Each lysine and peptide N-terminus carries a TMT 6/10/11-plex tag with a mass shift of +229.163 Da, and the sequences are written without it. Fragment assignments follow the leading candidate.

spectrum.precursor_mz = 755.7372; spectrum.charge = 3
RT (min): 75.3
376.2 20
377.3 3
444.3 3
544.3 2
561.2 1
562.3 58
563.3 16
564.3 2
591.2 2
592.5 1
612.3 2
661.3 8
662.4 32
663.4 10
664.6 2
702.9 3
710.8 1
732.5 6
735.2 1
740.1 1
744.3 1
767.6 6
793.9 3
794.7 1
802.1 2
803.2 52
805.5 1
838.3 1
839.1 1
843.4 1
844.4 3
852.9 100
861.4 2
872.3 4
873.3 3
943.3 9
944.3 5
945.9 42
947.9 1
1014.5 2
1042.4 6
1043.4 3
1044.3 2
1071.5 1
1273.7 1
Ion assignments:
y1: 376.2
y2: 562.3
y3: 661.3
y4: 732.5
b2: 444.3
b3: 591.2
b4: 662.4
b8: 1071.5
b11++: 702.9
b12++: 767.6
b13++: 803.2
b14++: 852.9
b15++: 945.9
y1 iso1: 377.3
b4 iso1: 663.4
What it could be:
1. TIFAPPNTSDMEAVWK, 99%
Elemental formula: C98[13C]8H163N21[15N]2O29S
Mass error: -0.8 ppm
Bond coverage: 9 of 15
Taxon: Homo sapiens
Measured neutral mass: 2264.190 Da
Termini: one end was not made by the enzyme
Stretches of unproven order: T1-I2, P5-T8, S9-M11

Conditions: Sample organism: Homo sapiens. Sample details: material: nuclear lysate; extract: streptavidin enrichment of biotin-tagged chromatin proteins. Digest: trypsin. Fragment spectra were generated by CID and measured on LTQ Orbitrap. Fragment tolerance: 0.5 m/z.